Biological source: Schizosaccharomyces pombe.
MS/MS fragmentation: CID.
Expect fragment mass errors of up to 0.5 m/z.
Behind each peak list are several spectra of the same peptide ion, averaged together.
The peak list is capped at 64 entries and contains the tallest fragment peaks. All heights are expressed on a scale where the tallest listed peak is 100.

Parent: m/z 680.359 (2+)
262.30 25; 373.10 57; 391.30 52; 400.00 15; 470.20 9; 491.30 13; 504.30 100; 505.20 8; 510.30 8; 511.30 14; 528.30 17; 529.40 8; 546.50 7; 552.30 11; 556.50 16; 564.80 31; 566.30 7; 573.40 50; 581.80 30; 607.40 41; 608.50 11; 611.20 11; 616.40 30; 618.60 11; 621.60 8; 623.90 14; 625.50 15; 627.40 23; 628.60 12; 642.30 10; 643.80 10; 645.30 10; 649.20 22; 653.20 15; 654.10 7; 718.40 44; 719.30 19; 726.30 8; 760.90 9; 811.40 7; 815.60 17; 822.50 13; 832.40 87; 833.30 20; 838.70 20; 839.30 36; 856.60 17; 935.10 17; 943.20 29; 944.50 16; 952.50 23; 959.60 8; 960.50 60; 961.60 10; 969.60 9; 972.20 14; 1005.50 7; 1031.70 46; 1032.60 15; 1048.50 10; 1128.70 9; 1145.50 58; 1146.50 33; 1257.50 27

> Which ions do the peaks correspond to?
y2 at 262.30; y3 at 391.30; b4 at 400.00; y4 at 504.30; y4+i at 505.20; b5-H2O at 510.30; b5-NH3 at 511.30; b5 at 528.30; b5+i at 529.40; y10^2 at 573.40; y11^2 at 623.90; b6 at 642.30; y6 at 718.40; y6+i at 719.30; b7-NH3 at 726.30; y7 at 832.40; y7+i at 833.30; b8 at 856.60; b9-NH3 at 952.50; y8 at 960.50; y8+i at 961.60; b9 at 969.60; y9 at 1031.70; y9+i at 1032.60; y10 at 1145.50; y10+i at 1146.50

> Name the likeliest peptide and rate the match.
{"LTNAQNTIIEDK": "99%"}

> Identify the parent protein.
THP3 homolog C2A9.11c (SPBC2A9.11c, Q1MTP1), residues 65 to 76.

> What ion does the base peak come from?
The ion y4 gives the peak at m/z 504.30; it corresponds to the last 4 residues (IEDK), charge 1+.